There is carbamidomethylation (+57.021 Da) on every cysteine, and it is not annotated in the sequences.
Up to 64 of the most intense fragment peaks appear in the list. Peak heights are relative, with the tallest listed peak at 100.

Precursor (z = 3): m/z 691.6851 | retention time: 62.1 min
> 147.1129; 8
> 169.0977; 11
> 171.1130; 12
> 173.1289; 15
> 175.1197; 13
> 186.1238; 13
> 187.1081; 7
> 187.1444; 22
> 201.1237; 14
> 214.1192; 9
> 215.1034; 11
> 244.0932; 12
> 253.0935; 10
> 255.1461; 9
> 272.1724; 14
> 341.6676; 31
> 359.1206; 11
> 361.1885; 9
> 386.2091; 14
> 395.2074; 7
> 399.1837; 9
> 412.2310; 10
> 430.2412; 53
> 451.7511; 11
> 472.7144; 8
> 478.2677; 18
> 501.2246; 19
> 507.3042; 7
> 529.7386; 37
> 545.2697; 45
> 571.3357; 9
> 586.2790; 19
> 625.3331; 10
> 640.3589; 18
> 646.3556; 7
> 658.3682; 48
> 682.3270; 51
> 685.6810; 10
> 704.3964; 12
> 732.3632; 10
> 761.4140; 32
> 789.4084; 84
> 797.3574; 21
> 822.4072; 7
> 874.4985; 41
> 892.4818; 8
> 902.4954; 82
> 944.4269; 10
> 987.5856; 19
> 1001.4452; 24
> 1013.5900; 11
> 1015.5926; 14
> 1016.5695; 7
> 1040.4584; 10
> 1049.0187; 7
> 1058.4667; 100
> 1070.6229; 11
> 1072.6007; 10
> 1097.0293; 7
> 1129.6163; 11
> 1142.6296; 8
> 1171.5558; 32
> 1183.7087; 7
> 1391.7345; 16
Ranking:
1) RPFGISMLIGGFDHDGTPR | 99%
Modifications: none
Monoisotopic mass: 2072.0262 Da
Backbone bonds with an ion: 13 of 18
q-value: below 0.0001
Neutral mass: 2072.033 Da
Residues the ladder does not order: R1-I5, G16-T17
Annotation: 171.1130 is int. GI | 173.1289 is int. IS-CO | 175.1197 is y1 | 201.1237 is int. IS | 253.0935 is int. DH | 255.1461 is y2-NH3 | 272.1724 is y2 | 341.6676 is y6 2+ | 395.2074 is b7 2+ | 399.1837 is y7 2+ | 412.2310 is y4-H2O | 430.2412 is y4 | 451.7511 is b8 2+ | 472.7144 is y8 2+ | 501.2246 is y9 2+ | 529.7386 is y10 2+ | 545.2697 is y5 | 571.3357 is b5 | 586.2790 is y11 2+ | 640.3589 is b6-H2O | 658.3682 is b6 | 682.3270 is y6 | 685.6810 is precursor-H2O 3+ | 761.4140 is a7 | 789.4084 is b7 | 797.3574 is y7 | 822.4072 is b15 2+ | 874.4985 is a8 | 902.4954 is b8 | 944.4269 is y8 | 1001.4452 is y9 | 1040.4584 is y10-H2O | 1058.4667 is y10 | 1072.6007 is b10 | 1129.6163 is b11 | 1171.5558 is y11

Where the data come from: Peptides were generated by digestion with trypsin. The fragmentation method was HCD.